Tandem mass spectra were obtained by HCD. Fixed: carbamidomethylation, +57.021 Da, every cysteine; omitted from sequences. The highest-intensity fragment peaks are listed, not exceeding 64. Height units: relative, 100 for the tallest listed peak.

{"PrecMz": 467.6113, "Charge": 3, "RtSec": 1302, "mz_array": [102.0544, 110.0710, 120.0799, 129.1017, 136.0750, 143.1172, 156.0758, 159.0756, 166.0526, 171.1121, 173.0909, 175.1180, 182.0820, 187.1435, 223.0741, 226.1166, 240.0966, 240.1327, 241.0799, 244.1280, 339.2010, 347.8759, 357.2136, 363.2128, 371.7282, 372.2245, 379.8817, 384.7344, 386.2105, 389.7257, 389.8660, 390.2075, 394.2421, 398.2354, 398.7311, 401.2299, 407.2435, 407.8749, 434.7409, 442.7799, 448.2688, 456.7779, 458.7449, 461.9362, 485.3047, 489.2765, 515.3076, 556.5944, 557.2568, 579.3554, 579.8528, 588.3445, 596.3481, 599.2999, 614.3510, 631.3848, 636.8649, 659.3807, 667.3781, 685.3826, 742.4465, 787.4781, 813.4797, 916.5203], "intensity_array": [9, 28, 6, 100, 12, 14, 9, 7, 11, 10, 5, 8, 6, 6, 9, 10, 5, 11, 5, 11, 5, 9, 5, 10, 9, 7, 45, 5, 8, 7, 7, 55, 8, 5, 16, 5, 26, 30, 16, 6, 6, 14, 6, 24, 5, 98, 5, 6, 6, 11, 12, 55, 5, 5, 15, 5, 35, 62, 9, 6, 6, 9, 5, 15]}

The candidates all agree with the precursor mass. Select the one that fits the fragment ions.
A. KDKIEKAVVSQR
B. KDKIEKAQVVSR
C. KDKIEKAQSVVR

Best fit: A

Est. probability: 0.99
Interpreted peaks: 175.12 [y1] | 390.21 [y3] | 489.28 [y4] | 588.34 [y5] | 659.38 [y6] | 787.48 [y7] | 394.24 [y7++] | 916.52 [y8] | 515.31 [y9++] | 579.36 [y10++] | 636.86 [y11++] | 244.13 [b2] | 372.22 [b3] | 485.30 [b4] | 614.35 [b5] | 742.45 [b6] | 371.73 [b6++] | 813.48 [b7] | 407.24 [b7++] | 456.78 [b8++] | 226.12 [b2-H2O] | 363.21 [b6-NH3++] | 398.24 [b7-H2O++] | 398.73 [b7-NH3++] | 448.27 [b8-NH3++] | 461.94 [precursor-NH3+++] | 143.12 [internal AV-CO] | 171.11 [internal AV] | 357.21 [internal DKI] | 102.05 [imm(E)] | 579.85 [y10++ isotope]